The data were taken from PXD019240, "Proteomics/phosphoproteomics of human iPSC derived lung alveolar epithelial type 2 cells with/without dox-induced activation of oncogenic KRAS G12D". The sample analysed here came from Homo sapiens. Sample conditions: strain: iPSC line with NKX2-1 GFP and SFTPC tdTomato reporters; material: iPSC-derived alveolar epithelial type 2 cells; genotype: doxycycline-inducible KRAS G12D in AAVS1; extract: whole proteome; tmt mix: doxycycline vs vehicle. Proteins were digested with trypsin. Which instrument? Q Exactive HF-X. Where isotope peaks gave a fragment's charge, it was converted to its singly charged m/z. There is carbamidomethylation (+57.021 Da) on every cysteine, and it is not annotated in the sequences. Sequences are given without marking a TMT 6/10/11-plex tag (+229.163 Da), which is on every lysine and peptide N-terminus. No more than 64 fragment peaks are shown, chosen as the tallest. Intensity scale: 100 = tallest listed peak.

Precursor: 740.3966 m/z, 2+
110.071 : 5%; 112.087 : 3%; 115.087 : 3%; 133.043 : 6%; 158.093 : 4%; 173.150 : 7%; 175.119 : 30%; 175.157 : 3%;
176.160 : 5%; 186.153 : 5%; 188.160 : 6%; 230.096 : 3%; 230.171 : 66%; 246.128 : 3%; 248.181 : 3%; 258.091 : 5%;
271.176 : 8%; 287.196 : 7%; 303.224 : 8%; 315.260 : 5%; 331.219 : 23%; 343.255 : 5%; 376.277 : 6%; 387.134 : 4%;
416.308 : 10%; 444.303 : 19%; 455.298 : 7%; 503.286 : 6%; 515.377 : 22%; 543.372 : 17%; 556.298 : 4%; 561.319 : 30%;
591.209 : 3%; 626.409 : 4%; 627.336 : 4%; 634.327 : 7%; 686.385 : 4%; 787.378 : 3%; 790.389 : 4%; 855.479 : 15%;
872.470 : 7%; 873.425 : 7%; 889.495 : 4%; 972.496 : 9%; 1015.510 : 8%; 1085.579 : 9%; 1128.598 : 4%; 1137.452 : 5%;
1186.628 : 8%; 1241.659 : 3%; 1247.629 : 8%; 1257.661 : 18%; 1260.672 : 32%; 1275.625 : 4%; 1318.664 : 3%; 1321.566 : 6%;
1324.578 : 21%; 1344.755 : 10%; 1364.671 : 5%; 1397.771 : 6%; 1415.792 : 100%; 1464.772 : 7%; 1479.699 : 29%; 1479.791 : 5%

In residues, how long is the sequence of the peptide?
Peptide length = 10 residues.

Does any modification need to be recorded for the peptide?
Yes, namely oxidation on M4.

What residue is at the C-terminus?
Arginine, i.e. R.

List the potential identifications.
TIVM[+15.9949]NDCIIR
Confidence: very high

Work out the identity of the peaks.
175.119 = y1; 561.319 = y4; 790.389 = y6; 331.219 = b1; 444.303 = b2; 543.372 = b3; 158.093 = y1-NH3; 271.176 = y2-NH3; 873.425 = y7-CH4SO; 972.496 = y8-CH4SO; 1085.579 = y9-CH4SO; 626.409 = b4-CH4SO; 855.479 = b6-CH4SO; 1015.510 = b7-CH4SO; 1128.598 = b8-CH4SO; 303.224 = a1; 416.308 = a2; 515.377 = a3; 1479.791 = parent; 112.087 = imm. R-NH3; 133.043 = imm. C(cam); 230.171 = cleaved tag

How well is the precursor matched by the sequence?
Against the calculated m/z of 740.3967, the error is -0.1 ppm.

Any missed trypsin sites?
No, none.